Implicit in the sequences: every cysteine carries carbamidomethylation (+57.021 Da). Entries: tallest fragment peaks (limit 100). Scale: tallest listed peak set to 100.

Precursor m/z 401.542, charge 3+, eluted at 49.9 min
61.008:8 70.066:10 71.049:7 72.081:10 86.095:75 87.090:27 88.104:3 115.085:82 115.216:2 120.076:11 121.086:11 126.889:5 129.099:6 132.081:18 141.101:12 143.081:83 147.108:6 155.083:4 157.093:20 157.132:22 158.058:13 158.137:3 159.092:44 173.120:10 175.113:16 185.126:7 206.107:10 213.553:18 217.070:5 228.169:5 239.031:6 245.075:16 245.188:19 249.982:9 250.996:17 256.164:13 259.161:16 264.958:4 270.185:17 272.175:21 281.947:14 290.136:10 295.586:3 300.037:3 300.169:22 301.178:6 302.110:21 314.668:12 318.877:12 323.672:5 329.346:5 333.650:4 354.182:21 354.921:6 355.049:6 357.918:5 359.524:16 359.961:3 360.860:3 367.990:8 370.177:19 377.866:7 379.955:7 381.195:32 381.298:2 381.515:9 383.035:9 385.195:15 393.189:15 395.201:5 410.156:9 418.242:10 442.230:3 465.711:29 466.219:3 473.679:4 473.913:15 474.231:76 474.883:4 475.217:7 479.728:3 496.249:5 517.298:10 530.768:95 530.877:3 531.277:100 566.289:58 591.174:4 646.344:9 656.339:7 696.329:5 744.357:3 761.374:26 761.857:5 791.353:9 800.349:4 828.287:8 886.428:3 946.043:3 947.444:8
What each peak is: 418.242 (y(3)+ +KDR) | 517.298 (y(4)+ +V) | 259.161 (y(4)++) | 646.344 (y(5)+ +E) | 323.672 (y(5)++) | 761.374 (y(6)+ +D) | 381.195 (y(6)++) | 947.444 (y(7)+ +W) | 474.231 (y(7)++) | 530.768 (y(8)++ +L) | 354.182 (y(8)+++) | 566.289 (y(9)++ +A) | 143.081 (b(2)+ +AA) | 256.164 (b(3)+ +L) | 314.668 (y(5)-H2O++) | 744.357 (y(6)-NH3+) | 465.711 (y(7)-NH3++) | 115.085 (a(2)+) | 228.169 (a(3)+) | 157.132 (int AL-CO) | 185.126 (int AL) | 245.075 (int DE) | 272.175 (int LW-CO) | 300.169 (int LW) | 302.110 (int WD) | 72.081 (imm(V)) | 86.095 (imm(L/I)) | 159.092 (imm(W)) | 158.137 (int AL-CO M+1)
Leading candidate: AALWDEVKDR
Probability: 99%
Chemical formula: C53H83N15O17
Monoisotopic mass: 1201.6091 Da
Share of listed intensity explained: 55%
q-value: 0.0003

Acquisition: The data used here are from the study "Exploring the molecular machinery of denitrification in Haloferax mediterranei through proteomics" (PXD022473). The analysed material came from Haloferax mediterranei ATCC 33500. Conditions of this sample: strain: R-4 (ATCC 33500); material: membrane fraction (detergent micelles); genotype: wild type; treatment: anaerobic with 50 mM nitrate (denitrifying); time: 6 days anaerobic incubation; medium: 20% salt water with 0.5% yeast extract; extract: Triton X-100 solubilised membrane proteins; method: reversed-phase peptide LC, positive ESI QTOF, Auto MS/MS. The protease used was trypsin. These are CID spectra.